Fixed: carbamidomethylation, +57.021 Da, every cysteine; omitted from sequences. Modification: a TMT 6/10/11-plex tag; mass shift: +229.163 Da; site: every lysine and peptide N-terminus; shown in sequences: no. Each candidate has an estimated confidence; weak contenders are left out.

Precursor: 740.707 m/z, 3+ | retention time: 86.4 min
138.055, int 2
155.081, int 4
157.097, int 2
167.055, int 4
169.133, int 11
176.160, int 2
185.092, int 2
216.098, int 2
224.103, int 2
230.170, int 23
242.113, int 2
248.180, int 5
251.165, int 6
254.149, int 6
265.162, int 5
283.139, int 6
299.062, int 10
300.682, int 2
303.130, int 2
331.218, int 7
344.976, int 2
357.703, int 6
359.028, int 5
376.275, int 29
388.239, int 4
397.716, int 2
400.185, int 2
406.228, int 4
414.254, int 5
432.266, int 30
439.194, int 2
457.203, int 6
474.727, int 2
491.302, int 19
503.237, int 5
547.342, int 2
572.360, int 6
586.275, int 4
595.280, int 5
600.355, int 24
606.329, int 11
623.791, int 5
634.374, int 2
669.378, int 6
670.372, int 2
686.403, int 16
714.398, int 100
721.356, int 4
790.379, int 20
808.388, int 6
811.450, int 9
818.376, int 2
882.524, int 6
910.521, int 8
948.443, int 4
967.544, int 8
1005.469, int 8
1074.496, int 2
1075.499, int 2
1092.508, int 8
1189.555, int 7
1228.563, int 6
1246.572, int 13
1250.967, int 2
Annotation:
m/z 376.28: y1
m/z 491.30: y2
m/z 606.33: y3
m/z 721.36: y4
m/z 808.39: y5
m/z 331.22: b1
m/z 432.27: b2
m/z 600.36: b4
m/z 714.40: b5
m/z 811.45: b6
m/z 910.52: b7
m/z 967.54: b8
m/z 790.38: y5-H2O
m/z 948.44: y7-CH4SO
m/z 1005.47: y8-CH4SO
m/z 1189.56: y10-CH4SO
m/z 1246.57: y11-CH4SO
m/z 414.25: b2-H2O
m/z 572.36: a4
m/z 686.40: a5
m/z 882.52: a7
m/z 155.08: internal GP
m/z 157.10: internal VG
m/z 185.09: internal PS
m/z 224.10: internal GPS-H2O
m/z 242.11: internal GPS
m/z 254.15: internal PVG
m/z 283.14: internal PAN
m/z 230.17: cleaved tag
Call: TTPANPVGPSGGM[+15.9949]SDDDK - moderate, 75% / TTPANPVGP[+15.9949]SGGMSDDDK - very weak, 15%
Protein match: Conserved oligomeric Golgi complex subunit 2 (COG2, Q14746)
Taxon: Homo sapiens

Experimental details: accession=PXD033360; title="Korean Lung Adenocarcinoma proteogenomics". Biological source: Homo sapiens. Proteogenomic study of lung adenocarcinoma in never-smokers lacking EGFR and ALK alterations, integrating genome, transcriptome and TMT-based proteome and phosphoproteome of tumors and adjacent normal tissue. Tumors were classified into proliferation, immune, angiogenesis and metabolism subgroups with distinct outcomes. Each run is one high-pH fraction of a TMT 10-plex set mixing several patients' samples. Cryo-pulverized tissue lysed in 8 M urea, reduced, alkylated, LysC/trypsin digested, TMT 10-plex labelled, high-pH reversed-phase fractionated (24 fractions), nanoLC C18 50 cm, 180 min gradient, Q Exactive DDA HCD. Conditions of this sample: material: lung tissue; clinical group: never-smoker lung adenocarcinoma without EGFR or ALK alteration; extract: tryptic peptides, high-pH reversed-phase fraction, global proteome; fraction: 2. The protease here was trypsin. Note that the data were acquired on Q Exactive with HCD fragmentation.